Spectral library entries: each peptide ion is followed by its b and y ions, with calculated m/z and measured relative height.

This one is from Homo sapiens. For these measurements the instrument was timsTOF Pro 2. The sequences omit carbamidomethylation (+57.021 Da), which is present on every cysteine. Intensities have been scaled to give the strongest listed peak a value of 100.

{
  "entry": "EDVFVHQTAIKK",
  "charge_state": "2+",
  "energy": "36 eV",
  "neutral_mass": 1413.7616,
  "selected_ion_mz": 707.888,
  "peaks": [[245.077, 29, "b2"], [275.208, 20, "y2"], [344.145, 46, "b3"], [388.292, 27, "y3"], [459.329, 23, "y4"], [491.214, 22, "b4"], [560.377, 23, "y5"], [590.282, 50, "b5"], [688.435, 20, "y6"], [727.341, 43, "b6"], [825.494, 100, "y7"], [855.400, 12, "b7"], [924.562, 49, "y8"], [956.447, 19, "b8"], [1027.484, 23, "b9"], [1071.631, 31, "y9"], [1140.568, 21, "b10"], [1170.699, 29, "y10"], [1268.663, 19, "b11"]]
}

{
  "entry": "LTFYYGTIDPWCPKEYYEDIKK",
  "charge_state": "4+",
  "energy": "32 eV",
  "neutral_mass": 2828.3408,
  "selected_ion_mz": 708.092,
  "peaks": [[362.207, 43, "b3"], [388.292, 43, "y3"], [503.319, 40, "y4"], [525.271, 60, "b4"], [632.361, 49, "y5"], [656.843, 95, "y10++"], [688.334, 51, "b5"], [736.858, 37, "y11++"], [745.356, 32, "b6"], [795.425, 33, "y6"], [829.898, 88, "y12++"], [846.403, 55, "b7"], [871.916, 37, "b14++"], [878.424, 73, "y13++"], [935.938, 100, "y14++"], [936.437, 71, "b15++"], [958.488, 31, "y7"], [992.480, 76, "y15++"], [1043.004, 47, "y16++"], [1071.514, 63, "y17++"], [1087.531, 85, "y8"], [1153.046, 56, "y18++"], [1215.626, 63, "y9"], [1234.578, 39, "y19++"], [1312.678, 61, "y10"]]
}

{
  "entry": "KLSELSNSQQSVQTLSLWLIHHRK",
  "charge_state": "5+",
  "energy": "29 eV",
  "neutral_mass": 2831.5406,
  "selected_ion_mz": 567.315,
  "peaks": [[430.230, 100, "b8++"], [440.273, 84, "y3"], [458.261, 22, "b4"], [495.293, 47, "y7++"], [551.835, 33, "y8++"], [571.345, 52, "b5"], [577.332, 49, "y4"], [595.351, 92, "y9++"], [601.804, 39, "b11++"], [651.338, 56, "b12++"], [651.893, 41, "y10++"], [658.377, 51, "b6"], [690.416, 46, "y5"], [702.417, 79, "y11++"], [766.446, 60, "y12++"], [772.420, 34, "b7"], [803.500, 38, "y6"], [815.981, 57, "y13++"], [859.452, 22, "b8"], [859.497, 10, "y14++"], [987.511, 40, "b9"], [989.579, 44, "y7"], [1115.569, 46, "b10"], [1189.695, 42, "y9"]]
}